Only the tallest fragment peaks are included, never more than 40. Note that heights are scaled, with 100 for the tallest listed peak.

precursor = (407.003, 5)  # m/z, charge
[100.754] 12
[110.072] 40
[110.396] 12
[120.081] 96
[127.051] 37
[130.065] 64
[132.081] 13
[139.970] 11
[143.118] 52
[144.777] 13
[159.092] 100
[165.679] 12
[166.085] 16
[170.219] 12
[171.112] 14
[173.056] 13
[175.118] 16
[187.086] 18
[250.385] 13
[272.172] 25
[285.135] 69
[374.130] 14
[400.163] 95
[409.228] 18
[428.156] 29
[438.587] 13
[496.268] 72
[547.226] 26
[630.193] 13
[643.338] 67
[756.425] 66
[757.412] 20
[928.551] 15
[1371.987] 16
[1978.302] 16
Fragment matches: immonium H (110.072) | immonium F (120.081) | int. LG-CO (143.118) | immonium W (159.092) | int. LG (171.112) | int. GD (173.056) | y1 (175.118) | y2 (272.172) | b2 (285.135) | b3 (400.163) | y3 (409.228) | y4 (496.268) | b4 (547.226) | y5 (643.338) | y6 (756.425)
Candidate: FHDFLGDSWGILFSHPR [99%]
Elemental formula: C97H131N25O24; Calculated monoisotopic mass: 2029.9799 Da; Cleavages seen: 9 of 16; Protein's organism: Homo sapiens; Observed mass: 2029.979 Da

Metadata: The sample was prepared from Homo sapiens. Sample details: material: prostate tissue, FFPE radical prostatectomy; extract: whole cell protein extract, FASP digest; method: super-SILAC spike-in, SAX fractionation, Q Exactive. Protein cleavage by trypsin. The fragments were produced by HCD.